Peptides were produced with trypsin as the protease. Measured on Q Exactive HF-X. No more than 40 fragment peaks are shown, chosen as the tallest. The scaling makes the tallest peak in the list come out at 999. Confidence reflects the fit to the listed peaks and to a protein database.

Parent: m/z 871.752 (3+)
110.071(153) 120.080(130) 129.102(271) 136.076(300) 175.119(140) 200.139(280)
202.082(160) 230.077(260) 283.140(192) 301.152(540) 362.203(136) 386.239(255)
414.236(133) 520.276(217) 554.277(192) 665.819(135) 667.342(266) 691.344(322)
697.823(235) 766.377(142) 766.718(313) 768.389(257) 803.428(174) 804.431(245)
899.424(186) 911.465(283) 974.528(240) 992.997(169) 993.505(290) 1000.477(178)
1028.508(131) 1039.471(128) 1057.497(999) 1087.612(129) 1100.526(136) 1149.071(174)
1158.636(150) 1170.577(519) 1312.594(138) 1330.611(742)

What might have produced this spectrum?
{"DNSPGSAYSEGGGLYALGLIHANHGR": "high, 99%"}

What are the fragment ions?
1057.497 (b22-NH3 2+), 691.344 (y6), 766.718 (y23 3+ iso1), 136.076 (imm Y), 993.505 (y19 2+ iso1), 911.465 (y18 2+), 230.077 (b2), 804.431 (y7), 974.528 (y9), 554.277 (y5), 1149.071 (y23 2+), 803.428 (y16 2+), 992.997 (y19 2+), 202.082 (a2), 110.071 (imm H), 1158.636 (y11), 766.377 (y23 3+), 175.119 (y1), 1028.508 (y20 2+), 1087.612 (y10)